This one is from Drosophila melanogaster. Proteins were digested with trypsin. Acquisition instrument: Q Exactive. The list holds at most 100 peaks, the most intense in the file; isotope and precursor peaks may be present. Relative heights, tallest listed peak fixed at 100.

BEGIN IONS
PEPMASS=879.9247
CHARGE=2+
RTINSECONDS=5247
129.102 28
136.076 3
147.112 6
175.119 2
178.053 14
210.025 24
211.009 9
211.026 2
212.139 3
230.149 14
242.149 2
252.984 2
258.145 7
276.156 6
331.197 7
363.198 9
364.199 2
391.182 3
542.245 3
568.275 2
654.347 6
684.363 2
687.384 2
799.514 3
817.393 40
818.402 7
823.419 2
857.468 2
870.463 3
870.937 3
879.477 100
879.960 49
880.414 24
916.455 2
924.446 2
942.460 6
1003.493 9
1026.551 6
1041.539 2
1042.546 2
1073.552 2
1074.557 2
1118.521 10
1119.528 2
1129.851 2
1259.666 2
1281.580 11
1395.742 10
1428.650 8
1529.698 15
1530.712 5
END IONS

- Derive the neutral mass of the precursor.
  It is 1757.835 Da, since (m/z − 1.00728) × 2 gives that value.

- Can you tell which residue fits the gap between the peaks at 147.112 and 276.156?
  The distance between the peaks is 129.044, which fits the residue mass of glutamate (E), 129.043.

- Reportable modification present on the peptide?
  No reportable modification.

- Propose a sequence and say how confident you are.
  TKTFYDSVPTEVDEK
Confidence: confident

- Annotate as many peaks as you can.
  129.102: y1-H2O
136.076: Y immonium
147.112: y1
212.139: b2-H2O
230.149: b2
258.145: y2-H2O
276.156: y2
331.197: b3
391.182: y3
542.245: internal PTEVD
817.393: y7
818.402: y7 M+1
916.455: y8
924.446: b8-H2O
942.460: b8
1003.493: y9
1118.521: y10
1119.528: y10 M+1
1281.580: y11
1428.650: y12
1529.698: y13
1530.712: y13 M+1